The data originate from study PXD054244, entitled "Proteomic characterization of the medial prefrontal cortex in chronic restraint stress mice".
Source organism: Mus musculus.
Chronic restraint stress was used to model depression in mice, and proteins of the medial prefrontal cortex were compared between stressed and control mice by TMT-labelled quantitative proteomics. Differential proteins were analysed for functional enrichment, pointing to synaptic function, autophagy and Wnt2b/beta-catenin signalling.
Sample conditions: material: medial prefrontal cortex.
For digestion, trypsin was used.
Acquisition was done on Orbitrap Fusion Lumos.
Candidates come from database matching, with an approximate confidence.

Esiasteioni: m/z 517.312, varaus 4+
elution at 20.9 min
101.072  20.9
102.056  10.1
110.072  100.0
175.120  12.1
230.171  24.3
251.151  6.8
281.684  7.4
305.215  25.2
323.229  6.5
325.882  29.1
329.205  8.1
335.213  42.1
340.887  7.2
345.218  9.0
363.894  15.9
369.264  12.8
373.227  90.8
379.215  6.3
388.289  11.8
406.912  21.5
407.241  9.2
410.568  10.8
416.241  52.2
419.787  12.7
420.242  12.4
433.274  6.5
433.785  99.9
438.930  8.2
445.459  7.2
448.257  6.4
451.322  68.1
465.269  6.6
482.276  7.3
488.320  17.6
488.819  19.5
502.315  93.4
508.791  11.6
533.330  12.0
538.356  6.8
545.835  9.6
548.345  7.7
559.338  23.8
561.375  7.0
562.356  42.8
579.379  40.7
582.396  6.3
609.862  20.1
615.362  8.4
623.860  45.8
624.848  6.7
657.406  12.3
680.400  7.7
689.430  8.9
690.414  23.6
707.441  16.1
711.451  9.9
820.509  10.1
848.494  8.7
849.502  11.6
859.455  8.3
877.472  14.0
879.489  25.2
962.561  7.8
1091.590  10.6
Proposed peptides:
* (tmtpro)-K(tmtpro)EHNELQQK(tmtpro), 99%
Modified residues: a TMTpro tag on the N-terminus, a TMTpro tag on K1 and a TMTpro tag on K9; Theoretical neutral mass: 2065.2102 Da; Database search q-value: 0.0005; Protein: Disheveled-associated activator of morphogenesis 1 (Daam1, Q8BPM0); Neutral mass: 2065.219 Da
Annotated peaks: 451.322 is y1, 579.379 is y2, 707.441 is y3, 369.264 is b1^2, 433.785 is b2^2, 502.315 is b3^2, 335.213 is b3^3, 559.338 is b4^2, 373.227 is b4^3, 623.860 is b5^2, 416.241 is b5^3, 680.400 is b6^2, 561.375 is y2-18, 562.356 is y2-17, 281.684 is y2-17^2, 689.430 is y3-18, 690.414 is y3-17, 101.072 is imm. Q, 102.056 is imm. E, 110.072 is imm. H, 305.215 is whole tag